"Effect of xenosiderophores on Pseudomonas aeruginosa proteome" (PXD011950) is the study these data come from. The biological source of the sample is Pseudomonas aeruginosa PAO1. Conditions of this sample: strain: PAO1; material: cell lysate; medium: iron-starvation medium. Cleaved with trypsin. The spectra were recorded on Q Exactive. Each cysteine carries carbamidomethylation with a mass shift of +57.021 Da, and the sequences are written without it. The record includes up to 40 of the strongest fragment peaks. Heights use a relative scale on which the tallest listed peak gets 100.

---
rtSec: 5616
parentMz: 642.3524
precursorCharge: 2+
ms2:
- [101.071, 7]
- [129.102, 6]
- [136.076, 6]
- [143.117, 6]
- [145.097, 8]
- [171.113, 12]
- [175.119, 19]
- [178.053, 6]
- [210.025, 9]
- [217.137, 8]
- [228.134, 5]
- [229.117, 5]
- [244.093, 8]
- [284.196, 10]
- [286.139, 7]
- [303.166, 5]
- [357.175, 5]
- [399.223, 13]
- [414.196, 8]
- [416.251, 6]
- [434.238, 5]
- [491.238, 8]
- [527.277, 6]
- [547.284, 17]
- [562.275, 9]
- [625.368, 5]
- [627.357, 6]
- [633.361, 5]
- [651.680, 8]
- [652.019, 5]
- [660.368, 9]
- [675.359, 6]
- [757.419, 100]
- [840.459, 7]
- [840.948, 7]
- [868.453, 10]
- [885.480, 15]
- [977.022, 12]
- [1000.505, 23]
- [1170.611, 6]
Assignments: 101.071 immonium Q, 143.117 a2+, 171.113 b2+, 175.119 y1+, 229.117 internal LD, 244.093 internal DQ, 284.196 b3+, 286.139 internal GLD, 357.175 internal LDQ, 399.223 b4+, 414.196 internal GLDQ, 434.238 y8-H2O++, 527.277 b5+, 547.284 y5+, 660.368 y6+, 757.419 y7+, 868.453 y8-NH3+, 885.480 y8+, 1000.505 y9+, 1170.611 y11+
Shortlist:
1. LGLDQPLGSIDR (0.99)
Modifications: none
Error: +1.7 ppm
Intensity explained: 68%
Backbone bonds with an ion: 8 of 11
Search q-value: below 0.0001